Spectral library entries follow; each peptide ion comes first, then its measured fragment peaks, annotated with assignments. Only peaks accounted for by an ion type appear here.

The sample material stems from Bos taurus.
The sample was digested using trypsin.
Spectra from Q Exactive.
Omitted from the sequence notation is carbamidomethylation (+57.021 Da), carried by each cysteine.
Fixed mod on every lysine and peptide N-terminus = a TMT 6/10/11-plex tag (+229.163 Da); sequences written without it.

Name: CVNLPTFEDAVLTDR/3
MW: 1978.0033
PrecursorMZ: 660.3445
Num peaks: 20
102.055 12 immonium E
120.081 100 immonium F
158.093 9 y1-NH3
171.113 18 int. AV
175.119 56 y1
181.097 15 int. PT-H2O
199.108 13 int. PT
230.170 58 whole tag
290.145 12 y2
390.202 22 b1
391.194 13 y3
489.265 19 b2
504.277 23 y4
603.311 81 b3
674.382 25 y6
688.400 17 a4
716.394 50 b4
789.410 33 y7
918.458 18 y8
1065.522 12 y9
Reliability: 99%

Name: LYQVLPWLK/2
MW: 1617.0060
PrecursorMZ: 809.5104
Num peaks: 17
136.075 68 immonium Y
159.091 34 immonium W
183.149 9 int. LP-CO
211.144 9 int. LP
230.170 100 whole tag
292.129 8 int. YQ
315.259 18 a1
343.253 26 b1
376.275 58 y1
489.359 19 y2
506.316 13 b2
606.386 10 a3
634.376 32 b3
733.442 22 b4
772.490 46 y4
846.528 22 b5
885.576 9 y5
Reliability: 99%